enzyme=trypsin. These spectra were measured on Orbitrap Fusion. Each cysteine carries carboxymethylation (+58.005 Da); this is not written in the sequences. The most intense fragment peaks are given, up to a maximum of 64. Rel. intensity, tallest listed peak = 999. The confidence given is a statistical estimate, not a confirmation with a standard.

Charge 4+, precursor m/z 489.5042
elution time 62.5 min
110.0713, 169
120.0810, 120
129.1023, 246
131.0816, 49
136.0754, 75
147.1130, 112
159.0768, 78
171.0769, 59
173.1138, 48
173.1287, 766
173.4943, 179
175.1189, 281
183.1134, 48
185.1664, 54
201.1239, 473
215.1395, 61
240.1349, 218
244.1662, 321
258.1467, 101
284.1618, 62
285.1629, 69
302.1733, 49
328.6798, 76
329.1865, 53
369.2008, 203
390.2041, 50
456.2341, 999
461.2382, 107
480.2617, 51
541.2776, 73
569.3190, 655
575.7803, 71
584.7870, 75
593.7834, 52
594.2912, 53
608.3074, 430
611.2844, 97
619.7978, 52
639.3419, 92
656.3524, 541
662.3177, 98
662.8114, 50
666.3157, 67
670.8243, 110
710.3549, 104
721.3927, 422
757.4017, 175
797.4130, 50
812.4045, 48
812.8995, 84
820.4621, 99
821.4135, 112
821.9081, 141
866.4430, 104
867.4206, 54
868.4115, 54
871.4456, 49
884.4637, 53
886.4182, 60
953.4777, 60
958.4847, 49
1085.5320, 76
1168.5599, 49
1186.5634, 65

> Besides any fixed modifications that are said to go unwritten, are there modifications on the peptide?
No modifications to list.

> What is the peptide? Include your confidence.
ISLTSLHSASSNTSLSGHR
Estimated probability: 99%

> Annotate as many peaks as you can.
175.1189 → y1
369.2008 → y3
456.2341 → y4
569.3190 → y5
285.1629 → y5 2+
656.3524 → y6
328.6798 → y6 2+
757.4017 → y7
871.4456 → y8
958.4847 → y9
670.8243 → y13 2+
821.4135 → y16 2+
461.2382 → y18 4+
201.1239 → b2
1186.5634 → y12-NH3
593.7834 → y12-NH3 2+
662.3177 → y13-NH3 2+
812.4045 → y16-H2O 2+
812.8995 → y16-NH3 2+
183.1134 → b2-H2O
173.1287 → a2
131.0816 → internal-SA-CO
159.0768 → internal-SA
215.1395 → internal-LT
240.1349 → internal-LSG-H2O
258.1467 → internal-LSG
284.1618 → internal-SLT-H2O
302.1733 → internal-SLT
110.0713 → H immonium
821.9081 → y16 2+ 13C